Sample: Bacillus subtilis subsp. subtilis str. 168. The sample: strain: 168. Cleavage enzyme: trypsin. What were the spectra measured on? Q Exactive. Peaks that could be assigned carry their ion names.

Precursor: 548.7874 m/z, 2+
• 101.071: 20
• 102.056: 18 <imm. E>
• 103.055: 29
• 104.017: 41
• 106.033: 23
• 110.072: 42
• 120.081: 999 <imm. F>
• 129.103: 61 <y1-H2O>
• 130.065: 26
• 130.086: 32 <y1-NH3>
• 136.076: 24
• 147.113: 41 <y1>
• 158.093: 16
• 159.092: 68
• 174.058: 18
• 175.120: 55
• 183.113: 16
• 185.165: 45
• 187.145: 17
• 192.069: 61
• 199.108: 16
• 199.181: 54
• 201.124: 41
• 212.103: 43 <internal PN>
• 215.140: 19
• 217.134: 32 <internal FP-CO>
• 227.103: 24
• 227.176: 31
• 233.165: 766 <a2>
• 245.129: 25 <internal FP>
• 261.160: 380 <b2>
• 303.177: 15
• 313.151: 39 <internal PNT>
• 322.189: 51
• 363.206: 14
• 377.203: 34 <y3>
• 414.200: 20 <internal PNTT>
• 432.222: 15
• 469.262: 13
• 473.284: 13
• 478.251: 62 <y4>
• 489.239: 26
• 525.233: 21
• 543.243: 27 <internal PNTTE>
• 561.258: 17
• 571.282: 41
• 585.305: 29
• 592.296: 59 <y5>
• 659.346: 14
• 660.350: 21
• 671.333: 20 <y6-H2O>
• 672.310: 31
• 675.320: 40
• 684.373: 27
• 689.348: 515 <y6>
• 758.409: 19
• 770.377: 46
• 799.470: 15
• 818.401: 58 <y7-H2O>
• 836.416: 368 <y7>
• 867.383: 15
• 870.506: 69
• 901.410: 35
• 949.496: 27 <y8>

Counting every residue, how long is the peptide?
The peptide has 9 residues.

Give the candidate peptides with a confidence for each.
{"FLFPNTTEK": 0.99}

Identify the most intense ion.
m/z 120.081 is labelled imm. F, which refers to the immonium ion of phenylalanine.

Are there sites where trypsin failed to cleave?
No site was missed.

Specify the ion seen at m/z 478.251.
It is y4 at m/z 478.251: the last 4 residues (TTEK), charge 1+.

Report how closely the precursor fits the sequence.
The calculated m/z comes out at 548.7873, for an error of +0.2 ppm.